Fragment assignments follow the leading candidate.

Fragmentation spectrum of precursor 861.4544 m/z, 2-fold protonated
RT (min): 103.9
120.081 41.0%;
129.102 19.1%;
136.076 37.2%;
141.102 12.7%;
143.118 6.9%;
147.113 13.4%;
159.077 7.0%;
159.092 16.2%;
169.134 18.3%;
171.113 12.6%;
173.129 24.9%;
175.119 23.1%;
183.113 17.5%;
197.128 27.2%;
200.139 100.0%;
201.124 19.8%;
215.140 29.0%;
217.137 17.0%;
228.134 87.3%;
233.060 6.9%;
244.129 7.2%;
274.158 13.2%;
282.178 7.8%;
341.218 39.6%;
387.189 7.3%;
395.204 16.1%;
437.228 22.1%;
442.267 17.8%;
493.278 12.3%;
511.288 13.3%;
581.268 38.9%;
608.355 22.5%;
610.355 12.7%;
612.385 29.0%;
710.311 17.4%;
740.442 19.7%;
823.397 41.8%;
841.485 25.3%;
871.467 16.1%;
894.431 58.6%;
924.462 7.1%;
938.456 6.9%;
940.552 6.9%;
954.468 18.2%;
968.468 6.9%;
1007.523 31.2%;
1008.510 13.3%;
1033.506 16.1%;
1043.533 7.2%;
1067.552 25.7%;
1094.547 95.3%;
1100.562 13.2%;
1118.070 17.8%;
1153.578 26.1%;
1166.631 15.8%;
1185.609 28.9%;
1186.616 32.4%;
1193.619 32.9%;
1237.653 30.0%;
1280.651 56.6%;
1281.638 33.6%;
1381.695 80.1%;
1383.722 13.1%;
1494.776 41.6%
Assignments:
* 136.076 = immonium Y
* 173.129 = SI-CO internal
* 175.119 = y(1)
* 183.113 = SI-H2O internal
* 197.128 = LT-H2O internal
* 200.139 = a(2)
* 201.124 = SI internal
* 215.140 = LT internal
* 228.134 = b(2)
* 341.218 = b(3)
* 395.204 = y(3)
* 442.267 = b(4)
* 511.288 = b(5)-H2O
* 581.268 = y(5)
* 610.355 = b(6)-H2O
* 710.311 = y(6)
* 823.397 = y(7)
* 894.431 = y(8)
* 1007.523 = y(9)
* 1094.547 = y(10)
* 1193.619 = y(11)
* 1280.651 = y(12)
* 1381.695 = y(13)
* 1494.776 = y(14)
Assignment: NILTSVSIALEGEGYR (prob. 0.99)
Modifications: none
Monoisotopic mass: 1720.8996 Da
Bonds covered: 12 of 15
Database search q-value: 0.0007
Order not fixed by the main ion series: N1-I2, G12-E13, G14-Y15

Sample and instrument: Species of origin: Methylocystis hydrogenophila. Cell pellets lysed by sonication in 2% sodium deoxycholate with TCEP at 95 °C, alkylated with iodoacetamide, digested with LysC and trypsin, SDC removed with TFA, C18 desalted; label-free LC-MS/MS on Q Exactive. Sample conditions: strain: SC2; material: cells. Peptides were produced with trypsin as the protease. The mass spectrometer used for acquisition was Q Exactive.